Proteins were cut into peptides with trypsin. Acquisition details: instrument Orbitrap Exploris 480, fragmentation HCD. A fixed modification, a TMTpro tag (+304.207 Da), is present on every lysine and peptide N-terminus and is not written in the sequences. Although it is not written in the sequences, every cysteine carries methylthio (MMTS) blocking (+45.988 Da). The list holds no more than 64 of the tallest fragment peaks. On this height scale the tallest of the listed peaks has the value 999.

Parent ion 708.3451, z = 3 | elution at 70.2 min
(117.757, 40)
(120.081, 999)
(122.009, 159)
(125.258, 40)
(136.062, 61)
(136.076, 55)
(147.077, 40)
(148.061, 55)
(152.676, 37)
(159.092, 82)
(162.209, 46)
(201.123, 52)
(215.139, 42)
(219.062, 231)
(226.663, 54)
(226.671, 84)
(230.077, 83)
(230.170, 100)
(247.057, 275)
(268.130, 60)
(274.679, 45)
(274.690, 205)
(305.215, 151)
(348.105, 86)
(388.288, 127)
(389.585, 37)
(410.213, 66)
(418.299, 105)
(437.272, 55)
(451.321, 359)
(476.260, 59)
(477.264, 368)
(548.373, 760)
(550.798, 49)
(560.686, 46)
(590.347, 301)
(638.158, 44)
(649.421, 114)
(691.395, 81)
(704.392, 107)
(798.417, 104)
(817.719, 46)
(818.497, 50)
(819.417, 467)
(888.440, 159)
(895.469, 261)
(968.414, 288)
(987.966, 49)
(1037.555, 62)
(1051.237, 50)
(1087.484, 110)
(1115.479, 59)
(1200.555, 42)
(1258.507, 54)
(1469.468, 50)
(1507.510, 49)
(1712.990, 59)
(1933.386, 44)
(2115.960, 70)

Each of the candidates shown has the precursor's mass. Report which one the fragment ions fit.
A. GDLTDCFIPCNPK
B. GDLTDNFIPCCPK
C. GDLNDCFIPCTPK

Answer: C
Matched b and y ions per candidate: 6 for A, 6 for B and 12 for C.

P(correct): 99%
Assigned peaks:
m/z 451.321: y1+ +K
m/z 548.373: y2+ +P
m/z 274.690: y2++
m/z 649.421: y3+ +T
m/z 798.417: y4+ +C
m/z 895.469: y5+ +P
m/z 477.264: b2+ +GD
m/z 590.347: b3+ +L
m/z 704.392: b4+ +N
m/z 819.417: b5+ +D
m/z 968.414: b6+ +C
m/z 1115.479: b7+ +F
m/z 1087.484: a7+
m/z 219.062: int(PC-CO)
m/z 230.077: int(ND)
m/z 247.057: int(PC)
m/z 348.105: int(PCT)
m/z 120.081: imm(F)
m/z 305.215: intact tag